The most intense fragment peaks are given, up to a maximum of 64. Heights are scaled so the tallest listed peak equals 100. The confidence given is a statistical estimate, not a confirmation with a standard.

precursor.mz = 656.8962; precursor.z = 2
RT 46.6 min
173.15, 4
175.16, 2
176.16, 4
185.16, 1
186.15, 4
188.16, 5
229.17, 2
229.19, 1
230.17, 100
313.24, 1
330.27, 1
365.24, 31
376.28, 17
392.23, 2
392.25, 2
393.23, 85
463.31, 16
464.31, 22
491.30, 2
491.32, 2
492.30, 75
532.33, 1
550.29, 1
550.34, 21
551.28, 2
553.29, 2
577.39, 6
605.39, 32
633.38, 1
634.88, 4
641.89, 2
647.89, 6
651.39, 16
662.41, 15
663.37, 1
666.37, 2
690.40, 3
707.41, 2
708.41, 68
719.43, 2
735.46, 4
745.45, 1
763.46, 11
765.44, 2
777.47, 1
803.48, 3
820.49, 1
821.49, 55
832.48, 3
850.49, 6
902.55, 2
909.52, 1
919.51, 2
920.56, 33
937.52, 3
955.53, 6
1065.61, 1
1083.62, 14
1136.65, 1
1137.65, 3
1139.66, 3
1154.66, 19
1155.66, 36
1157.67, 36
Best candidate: [+229.1629]-YVIGTSSK[+229.1629] (secure)
PTMs: a TMT 6/10/11-plex tag on the N-terminus and a TMT 6/10/11-plex tag on K8; Monoisotopic mass: 1311.7804 Da; Intensity explained: 78%; Backbone bonds with an ion: 7 of 7; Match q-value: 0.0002; Protein's organism: Drosophila melanogaster; Order not fixed by the main ion series: none
Fragment ions: whole tag (230.17), a1+ (365.24), y1+ (376.28), b1+ (393.23), y2+ (463.31), a2+ (464.31), b2+ (492.30), y3-H2O+ (532.33), y3+ (550.34), a3+ (577.39), b3+ (605.39), y4-H2O+ (633.38), parent-H2O++ (647.89), y4+ (651.39), b4+ (662.41), y5-H2O+ (690.40), y5+ (708.41), a5+ (735.46), b5-H2O+ (745.45), b5+ (763.46), y6-H2O+ (803.48), y6+ (821.49), b6-H2O+ (832.48), b6+ (850.49), y7-H2O+ (902.55), a7+ (909.52), b7-H2O+ (919.51), y7+ (920.56), b7+ (937.52)

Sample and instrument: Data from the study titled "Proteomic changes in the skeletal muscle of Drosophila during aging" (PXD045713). Organism: Drosophila melanogaster. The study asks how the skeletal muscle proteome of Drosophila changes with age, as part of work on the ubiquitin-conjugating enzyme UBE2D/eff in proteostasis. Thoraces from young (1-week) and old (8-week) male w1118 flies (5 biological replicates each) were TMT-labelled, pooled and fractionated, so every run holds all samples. Thoraces (50 per sample) homogenised in 8 M urea, LysC/trypsin digestion, TMT 10-plex labelling, pooled, basic pH reverse-phase fractionation, acidic pH C18 nanoLC-MS/MS on Orbitrap Fusion, data-dependent HCD. Sample conditions: run type: fraction series; strain: w1118; material: thorax (skeletal muscle), male; mixed conditions: age 1 week and 8 weeks; fraction: 5. Digest: trypsin. MS2 spectra: HCD, acquired on Orbitrap Fusion.